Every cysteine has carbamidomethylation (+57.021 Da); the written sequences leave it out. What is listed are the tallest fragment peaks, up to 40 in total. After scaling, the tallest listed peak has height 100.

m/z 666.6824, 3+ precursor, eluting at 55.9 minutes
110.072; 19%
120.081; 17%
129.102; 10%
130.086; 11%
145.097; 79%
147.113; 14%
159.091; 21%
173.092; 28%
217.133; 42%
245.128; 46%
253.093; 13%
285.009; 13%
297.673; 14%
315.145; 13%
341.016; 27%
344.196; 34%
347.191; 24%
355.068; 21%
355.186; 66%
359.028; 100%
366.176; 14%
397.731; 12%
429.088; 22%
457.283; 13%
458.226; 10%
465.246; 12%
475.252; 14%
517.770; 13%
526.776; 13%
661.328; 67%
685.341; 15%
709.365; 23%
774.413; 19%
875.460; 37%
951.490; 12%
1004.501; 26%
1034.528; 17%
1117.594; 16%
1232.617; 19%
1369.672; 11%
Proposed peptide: TAPFVIHDIETLWQAEK
How sure: near certain, 99%
Alternatives: none
Modifications: none | Chemical formula: C93H140N22O27 | Monoisotopic mass: 1997.0258 Da | Precursor error: -0.2 ppm | Bond coverage: 11 of 16 | Source protein: Peroxisome proliferator-activated receptor delta (PPARD, Q03181) | Location: 208-224 | Organism: Homo sapiens
Fragment assignments:
| m/z | ion |
|---|---|
| 145.097 | a2 |
| 661.328 | y5 |
| 245.128 | internal PF |
| 217.133 | internal PF-CO |
| 875.460 | y7 |
| 344.196 | internal PFV |
| 173.092 | b2 |
| 1004.501 | y8 |
| 347.191 | y3 |
| 709.365 | internal PFVIHD |
| 159.091 | imm. W |
| 1232.617 | y10 |
| 774.413 | y6 |
| 110.072 | imm. H |
| 120.081 | imm. F |
| 1117.594 | y9 |
| 685.341 | y11(2+) |
| 366.176 | internal IHD |
| 147.113 | y1 |
| 475.252 | y4 |
| 457.283 | internal PFVI |
| 253.093 | internal HD |
| 315.145 | internal WQ |
| 465.246 | internal VIHD |
| 1369.672 | y11 |
| 130.086 | y1-NH3 |
| 458.226 | y4-NH3 |
| 129.102 | y1-H2O |

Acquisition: Sample organism: Homo sapiens. Precursor fragmentation: HCD.